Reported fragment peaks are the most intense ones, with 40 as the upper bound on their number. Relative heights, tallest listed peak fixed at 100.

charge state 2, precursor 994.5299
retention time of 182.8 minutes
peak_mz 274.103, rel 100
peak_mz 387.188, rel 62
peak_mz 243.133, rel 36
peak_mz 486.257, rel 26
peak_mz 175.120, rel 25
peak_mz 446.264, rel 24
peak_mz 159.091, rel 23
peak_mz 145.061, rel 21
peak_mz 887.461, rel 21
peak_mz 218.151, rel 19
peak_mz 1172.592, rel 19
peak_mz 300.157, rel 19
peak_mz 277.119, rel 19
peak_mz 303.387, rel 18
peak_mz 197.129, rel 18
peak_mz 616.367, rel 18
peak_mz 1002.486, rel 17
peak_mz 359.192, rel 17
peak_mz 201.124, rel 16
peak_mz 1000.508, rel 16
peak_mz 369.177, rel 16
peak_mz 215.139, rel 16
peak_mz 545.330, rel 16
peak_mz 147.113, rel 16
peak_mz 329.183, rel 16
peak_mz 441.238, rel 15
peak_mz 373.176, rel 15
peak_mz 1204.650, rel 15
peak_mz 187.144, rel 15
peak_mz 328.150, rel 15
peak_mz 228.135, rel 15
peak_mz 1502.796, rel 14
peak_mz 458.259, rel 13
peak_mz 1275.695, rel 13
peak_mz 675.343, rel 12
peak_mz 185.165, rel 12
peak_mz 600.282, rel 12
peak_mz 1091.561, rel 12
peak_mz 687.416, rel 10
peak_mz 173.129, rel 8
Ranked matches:
1. SGELVVQALEQFAAVVEAK | 99%
Chemical formula: C89H146N22O29 | Monoisotopic mass: 1987.0626 Da | Bonds covered: 12 of 18 | Source protein: Very long-chain specific acyl-CoA dehydrogenase, mitochondrial (ACADVL, A0ABI7XNW4) | Location: 560-578 | Organism: Felis catus | Neutral mass: 1987.045 Da | Order not fixed by the main ion series: S1-G2, V6-Q7, E10-A13, V16-E17
Peak labels: 147.11 (y1 +K); 218.15 (y2 +A); 446.26 (y4 +VE); 545.33 (y5 +V); 616.37 (y6 +A); 1091.56 (y10); 1204.65 (y11 +L); 1275.70 (y12 +A); 145.06 (b2 +SG); 274.10 (b3 +E); 387.19 (b4 +L); 486.26 (b5 +V); 201.12 (y2-17); 329.18 (y3-18); 369.18 (b4-18); 359.19 (a4); 458.26 (a5); 215.14 (internal-EL-28); 228.14 (internal-VQ); 243.13 (internal-EL); 300.16 (internal-GEL)

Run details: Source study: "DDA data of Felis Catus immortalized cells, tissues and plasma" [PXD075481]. Organism: Felis catus. The sample: material: brain tissue; health: healthy. Proteolysis was carried out with trypsin. Mass spectrometer Q Exactive HF, fragmentation HCD.